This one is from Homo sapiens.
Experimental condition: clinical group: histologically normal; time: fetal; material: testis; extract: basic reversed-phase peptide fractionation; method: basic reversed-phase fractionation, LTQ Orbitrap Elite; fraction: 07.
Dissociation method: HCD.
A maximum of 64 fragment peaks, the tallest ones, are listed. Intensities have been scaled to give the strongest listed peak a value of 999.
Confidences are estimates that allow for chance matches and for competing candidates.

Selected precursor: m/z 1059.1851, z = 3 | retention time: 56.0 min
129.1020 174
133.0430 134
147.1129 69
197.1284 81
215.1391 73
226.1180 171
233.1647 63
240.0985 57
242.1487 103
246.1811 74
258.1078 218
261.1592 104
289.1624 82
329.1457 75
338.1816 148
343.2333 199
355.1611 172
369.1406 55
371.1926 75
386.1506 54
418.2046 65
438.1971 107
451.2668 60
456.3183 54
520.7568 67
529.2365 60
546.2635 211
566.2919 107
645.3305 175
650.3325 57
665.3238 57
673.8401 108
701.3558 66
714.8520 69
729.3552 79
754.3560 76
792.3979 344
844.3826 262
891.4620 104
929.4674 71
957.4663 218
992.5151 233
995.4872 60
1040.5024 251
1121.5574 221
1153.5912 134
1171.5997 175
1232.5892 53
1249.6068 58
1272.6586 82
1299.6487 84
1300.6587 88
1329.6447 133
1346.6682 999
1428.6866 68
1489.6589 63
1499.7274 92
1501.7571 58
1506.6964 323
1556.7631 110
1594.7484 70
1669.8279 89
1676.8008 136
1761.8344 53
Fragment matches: C(cam) immonium (133.04) | int(IT-H2O) (197.13) | int(IT) (215.14) | int(PQ) (226.12) | int(QE-H2O) (240.10) | int(LQ) (242.15) | int(QE) (258.11) | y2 (289.16) | int(QEA) (329.15) | b3 (338.18) | int(PQE) (355.16) | int(LQE) (371.19) | int(C[Carbamidomethyl]PQ) (386.15) | y3 (418.20) | b4 (451.27) | b9-H2O(2+) (520.76) | y4-NH3 (529.24) | y4 (546.26) | b5 (566.29) | y5 (645.33) | b11(2+) (650.33) | y11-NH3(2+) (665.32) | y11(2+) (673.84) | a6 (701.36) | b12(2+) (714.85) | b6 (729.36) | y6 (792.40) | b7 (844.38) | y7 (891.46) | a8 (929.47) | b8 (957.47) | y8 (992.52) | b9-H2O (1040.50) | y9 (1121.56) | b10-H2O (1153.59) | b10 (1171.60) | y10-NH3 (1232.59) | y10 (1249.61) | b11 (1299.65) | b11 13C (1300.66) | y11-NH3 (1329.64) | y11 (1346.67) | b12 (1428.69) | y12-NH3 (1489.66) | b13 (1499.73) | y12 (1506.70) | b14 (1556.76) | b15 (1669.83) | y14 (1676.80)
Peptide: LSHLDYDITLQEAGLC[Carbamidomethyl]PQETVFVQERN
Estimated confidence: secure
Elemental formula: C138H215N37O47S
Monoisotopic mass: 3174.5292 Da
Precursor mass error: +1.4 ppm
Intensity explained: 84%
Protein: UBX domain-containing protein 7 (UBXN7, O94888)
Protein positions: 463-489
Organism: Homo sapiens